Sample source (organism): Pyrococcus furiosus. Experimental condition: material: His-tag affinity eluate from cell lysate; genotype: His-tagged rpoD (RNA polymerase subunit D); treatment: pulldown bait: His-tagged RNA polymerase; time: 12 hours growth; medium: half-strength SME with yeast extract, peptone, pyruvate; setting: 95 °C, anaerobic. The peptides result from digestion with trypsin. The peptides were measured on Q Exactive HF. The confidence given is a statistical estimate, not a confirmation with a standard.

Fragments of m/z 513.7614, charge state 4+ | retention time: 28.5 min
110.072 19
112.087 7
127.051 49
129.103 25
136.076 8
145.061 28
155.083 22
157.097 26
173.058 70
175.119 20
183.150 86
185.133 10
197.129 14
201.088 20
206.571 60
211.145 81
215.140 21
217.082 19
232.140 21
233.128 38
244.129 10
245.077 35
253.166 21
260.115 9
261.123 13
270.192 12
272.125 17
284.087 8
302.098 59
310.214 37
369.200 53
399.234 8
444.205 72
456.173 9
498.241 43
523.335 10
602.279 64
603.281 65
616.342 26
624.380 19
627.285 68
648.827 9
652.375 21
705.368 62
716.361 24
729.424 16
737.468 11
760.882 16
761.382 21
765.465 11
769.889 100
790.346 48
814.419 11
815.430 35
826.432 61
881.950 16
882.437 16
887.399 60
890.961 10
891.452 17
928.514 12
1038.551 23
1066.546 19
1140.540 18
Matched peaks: 175.119 is y1 | 232.140 is y2 | 369.200 is y3 | 498.241 is y4 | 627.285 is y5 | 790.346 is y6 | 887.399 is y7 | 444.205 is y7^2+ | 1140.540 is y10 | 648.827 is y11^2+ | 705.368 is y12^2+ | 769.889 is y13^2+ | 826.432 is y14^2+ | 890.961 is y15^2+ | 157.097 is b2 | 272.125 is b3 | 1066.546 is b10 | 760.882 is y13-H2O^2+ | 761.382 is y13-NH3^2+ | 881.950 is y15-H2O^2+ | 882.437 is y15-NH3^2+ | 129.103 is a2 | 244.129 is a3 | 1038.551 is a10 | 197.129 is internal VP | 217.082 is internal DE-CO | 233.128 is internal PY-CO | 245.077 is internal DE | 261.123 is internal PY | 270.192 is internal IR | 284.087 is internal GDE-H2O | 302.098 is internal GDE | 399.234 is internal EIR | 110.072 is imm(H) | 112.087 is imm(R-NH3) | 136.076 is imm(Y)
Interpretation: VGDEIEIRPGVPYEEHGR [99%]
Modifications: none
Formula: C89H138N26O30
Precursor mass error: +4.5 ppm
Share of listed intensity explained: 56%
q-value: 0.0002
Taxon: Pyrococcus furiosus
Precursor neutral mass: 2051.016 Da
Order not fixed by the main ion series: V1-G2, P9-G10